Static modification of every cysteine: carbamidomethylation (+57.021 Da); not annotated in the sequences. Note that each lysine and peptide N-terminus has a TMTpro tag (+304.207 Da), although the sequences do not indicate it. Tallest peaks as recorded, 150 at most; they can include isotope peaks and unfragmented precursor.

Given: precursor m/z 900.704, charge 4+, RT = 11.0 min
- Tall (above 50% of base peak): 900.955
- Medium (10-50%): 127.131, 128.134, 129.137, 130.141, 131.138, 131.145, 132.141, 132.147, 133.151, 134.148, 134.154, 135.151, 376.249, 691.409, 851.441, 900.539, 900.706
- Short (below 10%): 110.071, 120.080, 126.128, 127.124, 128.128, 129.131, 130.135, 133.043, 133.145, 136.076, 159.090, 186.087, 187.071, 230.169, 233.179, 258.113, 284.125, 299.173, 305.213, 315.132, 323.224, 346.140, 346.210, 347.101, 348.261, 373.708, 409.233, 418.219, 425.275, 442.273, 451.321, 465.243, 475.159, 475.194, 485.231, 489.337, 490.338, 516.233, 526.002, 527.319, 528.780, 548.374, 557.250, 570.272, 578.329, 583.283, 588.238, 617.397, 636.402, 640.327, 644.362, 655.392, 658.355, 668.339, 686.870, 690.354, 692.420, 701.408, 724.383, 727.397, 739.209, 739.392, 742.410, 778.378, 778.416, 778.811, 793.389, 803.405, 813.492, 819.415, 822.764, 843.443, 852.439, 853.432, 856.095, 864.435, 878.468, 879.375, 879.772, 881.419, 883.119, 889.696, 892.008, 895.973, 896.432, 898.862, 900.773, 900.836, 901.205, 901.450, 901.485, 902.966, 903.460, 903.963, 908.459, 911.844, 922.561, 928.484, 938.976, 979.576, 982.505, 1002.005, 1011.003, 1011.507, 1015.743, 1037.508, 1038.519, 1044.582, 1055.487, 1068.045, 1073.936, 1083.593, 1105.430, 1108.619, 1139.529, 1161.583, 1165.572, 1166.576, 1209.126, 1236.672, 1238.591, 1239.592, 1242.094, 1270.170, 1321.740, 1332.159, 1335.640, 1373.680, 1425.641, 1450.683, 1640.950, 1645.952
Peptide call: CILCGEQLGMLGSACVVCEDCKK (confidence 99%)
Modified residues: only the fixed ones; Molecular formula: C131[13C]21H258N34[15N]6O46S6; Explained intensity: 46%; Bond coverage: 14 of 22; Measured neutral mass: 3598.787 Da
Explained peaks:
126.13	reporter ion
127.12	reporter ion
127.13	reporter ion
128.13	reporter ion
128.13	reporter ion
129.13	reporter ion
129.14	reporter ion
130.14	reporter ion
130.14	reporter ion
131.14	reporter ion
131.15	reporter ion
132.14	reporter ion
132.15	reporter ion
133.04	imm. C(cam)
133.15	reporter ion
133.15	reporter ion
134.15	reporter ion
134.15	reporter ion
135.15	reporter ion
299.17	int QLG
305.21	whole tag
315.13	int GEQ
347.10	int CGE
451.32	y1
465.24	b1
475.16	int CGEQ
578.33	b2
644.36	y5++
691.41	b3
724.38	y6++
851.44	b4
852.44	b4 isotope
896.43	prec-NH3++++
900.71	prec++++
908.46	b5
938.98	y10++
982.51	y11++
1002.01	y12-H2O++
1011.00	y12++
1011.51	y12++ isotope
1037.51	b6
1038.52	b6 isotope
1161.58	y15++
1165.57	b7
1166.58	b7 isotope
1209.13	y16-H2O++

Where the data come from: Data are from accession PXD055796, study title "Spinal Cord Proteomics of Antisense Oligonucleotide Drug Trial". Organism: Homo sapiens. The proteins were cleaved with trypsin. How were the spectra acquired? On Orbitrap Astral, using HCD.